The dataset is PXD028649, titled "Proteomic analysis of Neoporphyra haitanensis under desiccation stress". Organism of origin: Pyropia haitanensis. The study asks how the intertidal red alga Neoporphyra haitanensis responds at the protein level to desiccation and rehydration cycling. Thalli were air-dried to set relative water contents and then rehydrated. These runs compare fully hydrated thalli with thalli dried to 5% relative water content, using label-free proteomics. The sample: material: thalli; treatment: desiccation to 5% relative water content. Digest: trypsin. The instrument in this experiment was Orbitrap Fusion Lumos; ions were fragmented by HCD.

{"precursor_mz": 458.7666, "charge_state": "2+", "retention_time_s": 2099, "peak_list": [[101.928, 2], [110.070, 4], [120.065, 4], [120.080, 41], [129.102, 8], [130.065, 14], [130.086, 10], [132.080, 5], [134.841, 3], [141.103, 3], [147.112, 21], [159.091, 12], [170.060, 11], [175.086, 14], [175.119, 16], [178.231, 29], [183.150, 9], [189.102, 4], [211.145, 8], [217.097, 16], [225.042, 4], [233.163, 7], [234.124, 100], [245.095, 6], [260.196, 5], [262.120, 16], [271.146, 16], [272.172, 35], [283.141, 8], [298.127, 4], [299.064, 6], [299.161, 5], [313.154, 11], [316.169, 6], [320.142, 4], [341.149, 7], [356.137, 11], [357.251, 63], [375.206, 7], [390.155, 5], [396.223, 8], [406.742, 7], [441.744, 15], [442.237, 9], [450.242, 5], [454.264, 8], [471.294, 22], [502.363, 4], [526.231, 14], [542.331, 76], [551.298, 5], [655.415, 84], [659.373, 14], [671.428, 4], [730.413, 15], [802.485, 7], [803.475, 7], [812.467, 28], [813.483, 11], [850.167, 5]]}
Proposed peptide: NFLANPLK (almost certain, 99%)
Theoretical neutral mass: 915.5178 Da
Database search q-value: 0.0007
Protein: ATP synthase subunit delta, chloroplastic (atpD, M9PRZ7)
Identified fragments: 147.112: y1; 260.196: y2; 357.251: y3; 471.294: y4; 542.331: y5; 655.415: y6; 802.485: y7; 262.120: b2; 375.206: b3; 129.102: y1-18; 130.086: y1-17; 454.264: y4-17; 245.095: b2-17; 234.124: a2; 183.150: internal PL-28; 211.145: internal PL; 283.141: internal ANP; 396.223: internal LANP; 120.080: F immonium